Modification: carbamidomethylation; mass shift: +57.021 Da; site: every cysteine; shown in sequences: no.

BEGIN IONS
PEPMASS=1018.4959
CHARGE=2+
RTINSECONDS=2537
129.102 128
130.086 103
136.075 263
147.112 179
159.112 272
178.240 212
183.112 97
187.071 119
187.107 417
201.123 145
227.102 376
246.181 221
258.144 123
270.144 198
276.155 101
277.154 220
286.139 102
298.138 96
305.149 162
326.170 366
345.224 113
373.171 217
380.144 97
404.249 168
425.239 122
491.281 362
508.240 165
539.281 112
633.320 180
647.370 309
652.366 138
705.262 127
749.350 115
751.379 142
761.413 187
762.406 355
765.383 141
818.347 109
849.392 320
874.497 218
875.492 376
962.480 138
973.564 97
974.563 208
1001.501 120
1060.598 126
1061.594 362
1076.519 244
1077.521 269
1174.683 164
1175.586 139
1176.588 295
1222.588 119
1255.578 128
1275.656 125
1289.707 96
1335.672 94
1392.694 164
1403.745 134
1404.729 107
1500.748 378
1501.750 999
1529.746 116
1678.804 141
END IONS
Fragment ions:
- 147.112: y1
- 246.181: y2
- 404.249: y4
- 491.281: y5
- 647.370: y7
- 762.406: y8
- 875.492: y9
- 974.563: y10
- 1061.594: y11
- 1174.683: y12
- 1289.707: y13
- 1403.745: y14
- 201.123: b2
- 129.102: y1-H2O
- 130.086: y1-NH3
- 183.112: b2-H2O
- 270.144: b3-H2O
- 258.144: int GTV
- 286.139: int IDG
Possible sequences:
#1 VTSANCNDLSVIDGVSGTVK, 60%
#2 VTSANCNDLSVIN(deam)GVSGTVK, 30%
The evidence is split between these peptides.

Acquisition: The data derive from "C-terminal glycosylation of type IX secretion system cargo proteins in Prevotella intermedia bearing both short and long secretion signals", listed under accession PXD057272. Taxonomy: Prevotella intermedia ATCC 25611 = DSM 20706. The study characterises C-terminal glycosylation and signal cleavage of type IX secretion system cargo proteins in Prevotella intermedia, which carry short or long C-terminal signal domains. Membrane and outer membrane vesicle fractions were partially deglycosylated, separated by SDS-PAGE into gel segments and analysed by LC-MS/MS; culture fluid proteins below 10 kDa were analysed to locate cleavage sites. The proteins had been digested by trypsin. Data were collected with HCD fragmentation on Orbitrap Fusion Lumos.